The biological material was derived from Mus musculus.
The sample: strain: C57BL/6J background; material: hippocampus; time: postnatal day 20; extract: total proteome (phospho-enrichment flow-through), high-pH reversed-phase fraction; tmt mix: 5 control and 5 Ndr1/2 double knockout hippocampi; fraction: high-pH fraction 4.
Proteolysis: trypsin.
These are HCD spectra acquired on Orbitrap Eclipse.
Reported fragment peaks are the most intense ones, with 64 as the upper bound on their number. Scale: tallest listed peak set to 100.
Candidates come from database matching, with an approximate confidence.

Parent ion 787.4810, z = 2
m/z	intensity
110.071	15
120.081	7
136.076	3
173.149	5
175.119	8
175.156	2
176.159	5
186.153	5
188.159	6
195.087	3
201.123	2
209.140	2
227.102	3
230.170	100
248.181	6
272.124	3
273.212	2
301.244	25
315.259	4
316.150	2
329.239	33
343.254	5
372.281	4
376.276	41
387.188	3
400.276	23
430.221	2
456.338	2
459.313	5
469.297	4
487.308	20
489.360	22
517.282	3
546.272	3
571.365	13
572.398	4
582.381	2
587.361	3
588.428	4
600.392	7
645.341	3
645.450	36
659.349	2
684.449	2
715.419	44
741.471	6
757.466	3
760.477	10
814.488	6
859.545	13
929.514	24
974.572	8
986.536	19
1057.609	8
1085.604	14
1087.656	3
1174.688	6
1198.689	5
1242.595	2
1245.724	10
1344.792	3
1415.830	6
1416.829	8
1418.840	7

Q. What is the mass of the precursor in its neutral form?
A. 1572.947 Da; that is (m/z − 1.00728) times 2.

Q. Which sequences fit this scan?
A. (tmt)-VASLDVDGVIK(tmt) - 99%

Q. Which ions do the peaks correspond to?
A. int. SL at 201.123, cleaved tag at 230.170, int. VDG at 272.124, a1 at 301.244, int. SLD at 316.150, b1 at 329.239, a2 at 372.281, y1 at 376.276, int. ASLD at 387.188, b2 at 400.276, a3 at 459.313, b3-18 at 469.297, b3 at 487.308, y2 at 489.360, a4 at 572.398, b4-18 at 582.381, y3 at 588.428, b4 at 600.392, y4 at 645.450, b5 at 715.419, y5 at 760.477, b6 at 814.488, y6 at 859.545, b7 at 929.514, y7 at 974.572, b8 at 986.536, a9 at 1057.609, b9 at 1085.604, y8 at 1087.656, y9 at 1174.688, b10 at 1198.689, y10 at 1245.724

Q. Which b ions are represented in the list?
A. b1, b2, b3, b4, b5, b6, b7, b8, b9 and b10.

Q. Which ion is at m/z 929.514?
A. The signal at m/z 929.514 corresponds to b7, namely the first 7 residues (VASLDVD), charge 1+.

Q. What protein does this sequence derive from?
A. WD repeat-containing protein 91 (Wdr91, Q7TMQ7), residues 424 to 434.